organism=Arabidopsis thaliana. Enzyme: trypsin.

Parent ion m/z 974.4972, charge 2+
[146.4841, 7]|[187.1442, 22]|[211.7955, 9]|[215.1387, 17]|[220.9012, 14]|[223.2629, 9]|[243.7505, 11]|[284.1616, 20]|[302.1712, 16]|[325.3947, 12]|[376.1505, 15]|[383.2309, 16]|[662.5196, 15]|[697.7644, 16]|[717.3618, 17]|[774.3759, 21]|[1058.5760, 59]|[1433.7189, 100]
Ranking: {"TLSVNPYDPDTVKELEK": 0.90}
Mods: none
Chemical formula: C86H138N20O31
Monoisotopic mass: 1946.9837 Da
Residues whose order the peaks leave open: T1-L2, P6-D8, P9-K17
What each peak is: 187.1442 is a2+, 215.1387 is b2+, 284.1616 is b3-H2O+, 302.1712 is b3+, 376.1505 is internal-PYD, 383.2309 is b4-H2O+, 717.3618 is y12++, 774.3759 is y13++, 1058.5760 is y9+, 1433.7189 is y12+